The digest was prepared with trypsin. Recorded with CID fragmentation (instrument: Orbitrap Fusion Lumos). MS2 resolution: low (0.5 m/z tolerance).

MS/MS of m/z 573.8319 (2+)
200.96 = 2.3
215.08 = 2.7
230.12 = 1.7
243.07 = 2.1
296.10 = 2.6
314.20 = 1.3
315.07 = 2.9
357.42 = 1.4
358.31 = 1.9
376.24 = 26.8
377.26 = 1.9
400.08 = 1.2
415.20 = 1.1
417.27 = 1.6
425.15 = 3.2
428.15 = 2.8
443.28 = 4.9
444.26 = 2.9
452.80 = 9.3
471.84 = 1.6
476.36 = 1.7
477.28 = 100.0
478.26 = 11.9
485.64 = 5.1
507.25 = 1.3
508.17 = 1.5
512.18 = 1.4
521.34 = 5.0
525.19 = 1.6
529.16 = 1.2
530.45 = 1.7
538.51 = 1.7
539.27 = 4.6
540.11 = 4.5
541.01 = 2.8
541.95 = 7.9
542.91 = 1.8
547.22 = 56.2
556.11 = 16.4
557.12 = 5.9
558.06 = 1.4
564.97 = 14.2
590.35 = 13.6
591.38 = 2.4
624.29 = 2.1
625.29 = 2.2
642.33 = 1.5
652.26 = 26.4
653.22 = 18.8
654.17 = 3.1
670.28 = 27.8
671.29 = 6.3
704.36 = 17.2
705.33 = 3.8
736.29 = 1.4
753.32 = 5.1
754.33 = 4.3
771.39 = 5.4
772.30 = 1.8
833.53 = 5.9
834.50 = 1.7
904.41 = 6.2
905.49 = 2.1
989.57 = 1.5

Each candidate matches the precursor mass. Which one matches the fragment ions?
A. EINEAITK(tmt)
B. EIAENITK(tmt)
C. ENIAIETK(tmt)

Option B. Number of matched b and y ions: 10 for A, 14 for B and 7 for C.

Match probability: 0.99
What each peak is: y1 376.24 | y2 477.28 | y3 590.35 | y4 704.36 | y5 833.53 | y6 904.41 | y6^2+ 452.80 | b2 243.07 | b4 443.28 | b6 670.28 | b7 771.39 | b3-18 296.10 | b4-18 425.15 | b5-18 539.27 | b6-18 652.26 | b7-18 753.32 | a2 215.08 | prec-18^2+ 564.97 | y1 13C 377.26 | y2 13C 478.26 | y3 13C 591.38 | b6 13C 671.29 | y4 13C 705.33 | b7 13C 772.30 | y5 13C 834.50 | y6 13C 905.49